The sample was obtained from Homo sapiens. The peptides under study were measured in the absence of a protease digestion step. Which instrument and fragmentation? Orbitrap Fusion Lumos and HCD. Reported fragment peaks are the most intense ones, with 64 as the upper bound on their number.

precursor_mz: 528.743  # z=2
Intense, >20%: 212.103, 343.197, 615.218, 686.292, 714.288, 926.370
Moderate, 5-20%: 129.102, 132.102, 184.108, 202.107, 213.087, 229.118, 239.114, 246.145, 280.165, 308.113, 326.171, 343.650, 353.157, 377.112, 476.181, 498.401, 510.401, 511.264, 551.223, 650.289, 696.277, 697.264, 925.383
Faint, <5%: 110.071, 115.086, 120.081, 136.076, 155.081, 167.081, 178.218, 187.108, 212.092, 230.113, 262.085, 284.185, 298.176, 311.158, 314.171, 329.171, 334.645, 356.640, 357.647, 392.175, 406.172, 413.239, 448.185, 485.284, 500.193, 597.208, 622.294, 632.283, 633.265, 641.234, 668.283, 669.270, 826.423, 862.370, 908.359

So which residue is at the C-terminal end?
Leucine or isoleucine [L/I].

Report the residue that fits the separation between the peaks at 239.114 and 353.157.
The peaks are 114.043 apart, matching asparagine (N) with residue mass 114.043.

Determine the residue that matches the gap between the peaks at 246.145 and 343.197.
Here the gap is 97.052, a match for proline (P) with its residue mass of 97.053.

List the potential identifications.
1. THNM(+15.99)DVPNI [0.99]

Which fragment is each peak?
imm H at 110.071, y(1) at 132.102, internal PN-CO at 184.108, internal PN at 212.103, y(2)-NH3 at 229.118, b(2) at 239.114, y(2) at 246.145, internal NM(+15.99) at 262.085, b(5)(2+) at 308.113, y(3)-NH3 at 326.171, y(3) at 343.197, b(3) at 353.157, b(6)(2+) at 357.647, internal NM(+15.99)D at 377.112, b(7)(2+) at 406.172, internal NM(+15.99)DV at 476.181, b(4) at 500.193, b(5)-CH4SO at 551.223, b(5)-H2O at 597.208, b(5) at 615.218, b(6)-CH4SO at 650.289, a(6) at 686.292, b(6)-H2O at 696.277, b(6)-NH3 at 697.264, b(6) at 714.288, b(8)-NH3 at 908.359, b(8) at 925.383